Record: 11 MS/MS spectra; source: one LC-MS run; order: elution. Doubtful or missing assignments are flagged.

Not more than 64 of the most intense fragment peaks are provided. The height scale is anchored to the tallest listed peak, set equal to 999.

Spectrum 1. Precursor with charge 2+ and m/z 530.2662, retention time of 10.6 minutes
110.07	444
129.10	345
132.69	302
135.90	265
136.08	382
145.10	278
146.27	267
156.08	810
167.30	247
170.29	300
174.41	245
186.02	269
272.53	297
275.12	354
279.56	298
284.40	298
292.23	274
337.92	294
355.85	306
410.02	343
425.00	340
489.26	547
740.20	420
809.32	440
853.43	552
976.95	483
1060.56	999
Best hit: no peptide assigned
Measured neutral mass: 1058.518 Da

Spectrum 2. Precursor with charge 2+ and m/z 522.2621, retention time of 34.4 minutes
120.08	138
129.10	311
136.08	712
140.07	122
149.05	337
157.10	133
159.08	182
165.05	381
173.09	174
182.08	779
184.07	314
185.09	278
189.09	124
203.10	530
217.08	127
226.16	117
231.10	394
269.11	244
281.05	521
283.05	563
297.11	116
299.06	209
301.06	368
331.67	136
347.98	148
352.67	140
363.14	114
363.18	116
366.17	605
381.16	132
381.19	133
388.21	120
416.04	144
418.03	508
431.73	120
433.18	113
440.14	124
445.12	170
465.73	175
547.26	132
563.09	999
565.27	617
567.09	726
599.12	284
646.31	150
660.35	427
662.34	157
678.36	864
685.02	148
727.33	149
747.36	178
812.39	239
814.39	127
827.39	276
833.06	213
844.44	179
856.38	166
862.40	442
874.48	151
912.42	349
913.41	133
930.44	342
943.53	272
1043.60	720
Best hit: IPTHTQPSY
Estimated confidence: moderate
Other possibilities: none in contention
Measured neutral mass: 1042.510 Da
Annotation: immonium Y 136.08, y1 182.08, y2 269.11, y3 366.17, b7^2+ 388.21, b8^2+ 431.73, PTHTQ internal 565.27, b6-H2O 660.35, b6 678.36, b8-H2O 844.44, y8-H2O 912.42, y8-NH3 913.41, y8 930.44

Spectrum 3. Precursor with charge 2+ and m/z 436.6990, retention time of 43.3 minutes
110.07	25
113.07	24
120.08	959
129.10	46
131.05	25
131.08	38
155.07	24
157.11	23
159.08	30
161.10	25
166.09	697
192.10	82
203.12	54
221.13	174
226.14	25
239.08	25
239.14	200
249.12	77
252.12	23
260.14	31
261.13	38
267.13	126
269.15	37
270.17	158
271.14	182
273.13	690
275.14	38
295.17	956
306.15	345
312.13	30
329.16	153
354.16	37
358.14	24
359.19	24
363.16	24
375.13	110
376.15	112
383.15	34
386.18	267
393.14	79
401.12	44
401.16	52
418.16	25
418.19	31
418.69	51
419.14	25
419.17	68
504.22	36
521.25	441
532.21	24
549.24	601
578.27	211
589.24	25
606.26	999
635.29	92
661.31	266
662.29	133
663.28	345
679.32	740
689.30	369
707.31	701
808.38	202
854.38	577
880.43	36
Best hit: RGDGYGTF
Estimated confidence: high
Other possibilities: none in contention
Precursor mass error: +1.2 ppm; Measured neutral mass: 871.383 Da
Annotation: immonium F 120.08, GT-CO internal 131.08, GT internal 159.08, y1 166.09, y2-H2O 249.12, y2 267.13, y3-H2O 306.15, b3-NH3 312.13, b3 329.16, b7^2+ 354.16, b4 386.18, GDGY internal 393.14, a5 521.25, b5-NH3 532.21, b5 549.24, a6 578.27, b6-NH3 589.24, b6 606.26, a7 679.32, b7-H2O 689.30, b7 707.31

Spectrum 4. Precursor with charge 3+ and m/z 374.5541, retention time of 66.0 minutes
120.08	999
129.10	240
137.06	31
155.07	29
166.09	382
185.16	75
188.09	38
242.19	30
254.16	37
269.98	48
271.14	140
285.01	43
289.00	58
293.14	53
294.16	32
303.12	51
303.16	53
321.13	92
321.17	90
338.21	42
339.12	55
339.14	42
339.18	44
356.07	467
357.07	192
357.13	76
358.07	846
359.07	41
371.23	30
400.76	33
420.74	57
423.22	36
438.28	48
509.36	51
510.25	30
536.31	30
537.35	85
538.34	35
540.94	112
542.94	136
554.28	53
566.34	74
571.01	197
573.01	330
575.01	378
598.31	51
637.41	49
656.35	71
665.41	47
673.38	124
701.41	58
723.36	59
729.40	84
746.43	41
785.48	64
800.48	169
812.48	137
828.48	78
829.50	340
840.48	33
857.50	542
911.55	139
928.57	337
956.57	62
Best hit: no peptide assigned
Measured neutral mass: 1120.640 Da

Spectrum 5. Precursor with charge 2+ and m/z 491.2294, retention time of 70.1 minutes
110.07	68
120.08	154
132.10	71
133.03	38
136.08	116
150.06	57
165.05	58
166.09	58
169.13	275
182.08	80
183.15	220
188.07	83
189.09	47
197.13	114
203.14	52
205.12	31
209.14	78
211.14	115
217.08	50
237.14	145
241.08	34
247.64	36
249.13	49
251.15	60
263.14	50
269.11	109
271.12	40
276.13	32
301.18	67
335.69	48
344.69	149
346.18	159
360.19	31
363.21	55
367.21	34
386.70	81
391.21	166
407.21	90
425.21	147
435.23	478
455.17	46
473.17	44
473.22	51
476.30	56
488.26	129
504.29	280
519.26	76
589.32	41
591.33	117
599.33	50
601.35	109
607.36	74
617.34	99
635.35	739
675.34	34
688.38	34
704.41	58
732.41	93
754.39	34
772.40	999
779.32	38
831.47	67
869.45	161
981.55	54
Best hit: no peptide assigned
Measured neutral mass: 980.444 Da
Some peaks fit a peptide that may have been co-isolated: LPPGVHISY (2+, m/z 491.77): y1 182.08, b2 211.14, y2 269.11, y4 519.26, b6 601.35, y6 675.34, y7 772.40, y8 869.45

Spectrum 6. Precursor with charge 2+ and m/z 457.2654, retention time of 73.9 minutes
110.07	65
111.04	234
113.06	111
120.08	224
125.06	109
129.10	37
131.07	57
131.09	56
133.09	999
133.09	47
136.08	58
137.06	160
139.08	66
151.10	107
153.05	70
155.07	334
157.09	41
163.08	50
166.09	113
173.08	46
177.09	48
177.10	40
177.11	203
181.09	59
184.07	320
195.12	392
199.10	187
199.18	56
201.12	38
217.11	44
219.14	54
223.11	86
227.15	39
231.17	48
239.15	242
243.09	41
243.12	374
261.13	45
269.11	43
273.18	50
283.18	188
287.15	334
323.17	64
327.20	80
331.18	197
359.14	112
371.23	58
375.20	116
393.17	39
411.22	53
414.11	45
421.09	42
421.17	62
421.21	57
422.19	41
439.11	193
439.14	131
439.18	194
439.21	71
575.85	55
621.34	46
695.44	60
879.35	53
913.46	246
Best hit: no confident match
Measured neutral mass: 912.516 Da

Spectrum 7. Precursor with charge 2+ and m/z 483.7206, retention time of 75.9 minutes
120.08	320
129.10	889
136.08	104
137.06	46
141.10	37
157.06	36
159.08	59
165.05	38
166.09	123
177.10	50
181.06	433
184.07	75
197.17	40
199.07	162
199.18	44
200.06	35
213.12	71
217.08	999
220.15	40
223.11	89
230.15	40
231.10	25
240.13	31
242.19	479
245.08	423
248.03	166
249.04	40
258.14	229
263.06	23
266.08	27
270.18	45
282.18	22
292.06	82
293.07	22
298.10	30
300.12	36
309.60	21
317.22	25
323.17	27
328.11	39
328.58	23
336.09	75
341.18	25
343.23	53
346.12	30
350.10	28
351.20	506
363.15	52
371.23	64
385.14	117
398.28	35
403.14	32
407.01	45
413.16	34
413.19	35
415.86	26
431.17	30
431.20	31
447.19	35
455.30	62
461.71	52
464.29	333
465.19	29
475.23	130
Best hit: unknown
Measured neutral mass: 965.427 Da

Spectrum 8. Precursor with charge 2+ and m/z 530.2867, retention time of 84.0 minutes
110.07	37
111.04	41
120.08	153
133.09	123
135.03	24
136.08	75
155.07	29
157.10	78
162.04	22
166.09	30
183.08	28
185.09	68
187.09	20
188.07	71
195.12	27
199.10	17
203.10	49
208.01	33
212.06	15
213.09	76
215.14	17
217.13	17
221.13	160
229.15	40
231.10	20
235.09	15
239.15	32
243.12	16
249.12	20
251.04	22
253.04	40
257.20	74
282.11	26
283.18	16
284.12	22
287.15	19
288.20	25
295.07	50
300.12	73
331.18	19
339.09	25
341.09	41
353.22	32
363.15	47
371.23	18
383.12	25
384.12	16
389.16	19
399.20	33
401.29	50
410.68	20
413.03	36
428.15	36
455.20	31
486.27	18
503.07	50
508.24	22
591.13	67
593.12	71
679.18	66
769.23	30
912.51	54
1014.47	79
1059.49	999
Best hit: no peptide assigned
Measured neutral mass: 1058.559 Da

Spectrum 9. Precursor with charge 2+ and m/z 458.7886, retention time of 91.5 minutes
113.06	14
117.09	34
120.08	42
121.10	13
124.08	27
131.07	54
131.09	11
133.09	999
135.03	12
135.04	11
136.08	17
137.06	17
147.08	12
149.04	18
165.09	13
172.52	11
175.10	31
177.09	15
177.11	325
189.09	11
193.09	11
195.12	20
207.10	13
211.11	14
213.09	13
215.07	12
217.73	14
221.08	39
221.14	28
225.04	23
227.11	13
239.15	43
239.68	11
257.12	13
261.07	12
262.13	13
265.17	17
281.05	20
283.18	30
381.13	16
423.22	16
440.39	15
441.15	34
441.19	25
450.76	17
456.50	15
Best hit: none found
Measured neutral mass: 915.563 Da

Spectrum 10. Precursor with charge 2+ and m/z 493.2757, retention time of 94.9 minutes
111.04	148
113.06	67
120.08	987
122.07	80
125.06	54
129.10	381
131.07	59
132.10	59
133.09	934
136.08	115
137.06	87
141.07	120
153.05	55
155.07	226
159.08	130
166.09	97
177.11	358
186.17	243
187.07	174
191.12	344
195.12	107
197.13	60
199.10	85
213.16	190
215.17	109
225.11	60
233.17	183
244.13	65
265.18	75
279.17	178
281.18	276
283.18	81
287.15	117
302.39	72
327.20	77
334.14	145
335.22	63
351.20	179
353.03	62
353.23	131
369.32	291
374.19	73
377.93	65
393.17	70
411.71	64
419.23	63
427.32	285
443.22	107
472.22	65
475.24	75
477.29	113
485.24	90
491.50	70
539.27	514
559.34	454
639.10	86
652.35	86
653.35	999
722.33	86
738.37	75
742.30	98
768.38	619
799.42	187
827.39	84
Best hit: not identified
Measured neutral mass: 984.537 Da
Some peaks fit a peptide that may have been co-isolated: GEFLGMKGF (2+, m/z 493.24): y1 166.09, b2 187.07, b3 334.14, y3 351.20, y5 539.27, y6 652.35, y7 799.42

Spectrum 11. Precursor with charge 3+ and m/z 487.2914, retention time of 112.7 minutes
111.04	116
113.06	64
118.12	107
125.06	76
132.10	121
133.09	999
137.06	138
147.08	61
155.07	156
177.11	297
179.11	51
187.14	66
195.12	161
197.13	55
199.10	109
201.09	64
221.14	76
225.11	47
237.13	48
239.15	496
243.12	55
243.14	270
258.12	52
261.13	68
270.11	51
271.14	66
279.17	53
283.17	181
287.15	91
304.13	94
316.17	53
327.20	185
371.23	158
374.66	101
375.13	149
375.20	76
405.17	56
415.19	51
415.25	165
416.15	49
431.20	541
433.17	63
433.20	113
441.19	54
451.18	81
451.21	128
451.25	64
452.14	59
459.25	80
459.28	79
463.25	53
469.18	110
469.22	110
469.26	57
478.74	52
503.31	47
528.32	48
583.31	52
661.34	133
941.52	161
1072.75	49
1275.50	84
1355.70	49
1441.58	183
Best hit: unidentified
Measured neutral mass: 1458.852 Da

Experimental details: The material is from Homo sapiens. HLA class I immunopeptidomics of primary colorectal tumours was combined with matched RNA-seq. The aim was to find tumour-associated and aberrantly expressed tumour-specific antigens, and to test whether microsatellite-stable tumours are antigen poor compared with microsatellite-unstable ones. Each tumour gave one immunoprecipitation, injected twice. The peptides were not produced by a protease digestion step. Acquisition was done on Orbitrap Ascend.